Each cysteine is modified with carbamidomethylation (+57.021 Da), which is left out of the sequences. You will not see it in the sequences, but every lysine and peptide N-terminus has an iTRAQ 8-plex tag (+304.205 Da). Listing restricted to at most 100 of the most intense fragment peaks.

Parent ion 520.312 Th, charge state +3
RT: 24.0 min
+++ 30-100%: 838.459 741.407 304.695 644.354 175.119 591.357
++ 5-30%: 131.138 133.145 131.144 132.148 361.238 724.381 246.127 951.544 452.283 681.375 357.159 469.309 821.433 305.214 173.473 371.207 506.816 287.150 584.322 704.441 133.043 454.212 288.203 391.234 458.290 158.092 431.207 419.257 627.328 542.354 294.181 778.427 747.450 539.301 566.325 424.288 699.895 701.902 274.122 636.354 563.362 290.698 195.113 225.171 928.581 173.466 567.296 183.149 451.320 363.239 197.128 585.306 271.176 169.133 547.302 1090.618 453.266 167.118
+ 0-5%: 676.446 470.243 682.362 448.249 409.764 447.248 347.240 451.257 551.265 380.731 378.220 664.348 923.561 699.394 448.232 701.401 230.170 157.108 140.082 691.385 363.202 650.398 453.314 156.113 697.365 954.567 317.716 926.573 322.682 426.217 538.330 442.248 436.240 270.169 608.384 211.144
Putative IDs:
* FRIPPPVCLR, probability 0.99
Elemental formula: C65[13C]7H119N20[15N]O15S
Monoisotopic mass: 1557.9120 Da
Explained intensity: 62%
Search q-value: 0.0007
Taxon: Saccharomyces cerevisiae
Observed mass: 1557.914 Da
Fragment assignments:
133.043 → imm(C(cam))
157.108 → y(1)-H2O
158.092 → y(1)-NH3
167.118 → int. PP-CO
169.133 → int. PV-CO
175.119 → y(1)
183.149 → int. IP-CO
195.113 → int. PP
197.128 → int. PV
211.144 → int. IP
246.127 → int. CL-CO
271.176 → y(2)-NH3
274.122 → int. CL
288.203 → y(2)
294.181 → int. PPV
304.695 → b(2)²⁺
305.214 → cleaved tag
322.682 → y(5)²⁺
357.159 → int. PVC
361.238 → b(3)²⁺
371.207 → y(6)²⁺
391.234 → int. PPPV
409.764 → b(4)²⁺
424.288 → a(1)
431.207 → y(3)-NH3
448.232 → y(3)
452.283 → b(1)
454.212 → int. PPVC
458.290 → b(5)²⁺
470.243 → int. PVCL
506.816 → b(6)²⁺
547.302 → y(4)
551.265 → int. PPPVC
567.296 → int. PPVCL
591.357 → b(2)-NH3
608.384 → b(2)
627.328 → y(5)-NH3
644.354 → y(5)
664.348 → int. PPPVCL
704.441 → b(3)-NH3
724.381 → y(6)-NH3
741.407 → y(6)
821.433 → y(7)-NH3
838.459 → y(7)
951.544 → y(8)
1090.618 → y(9)-NH3

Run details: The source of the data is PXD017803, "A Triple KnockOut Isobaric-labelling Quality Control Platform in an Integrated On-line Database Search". The biological source of the sample is Saccharomyces cerevisiae. Digestion enzyme: trypsin. Fragmentation was done with HCD.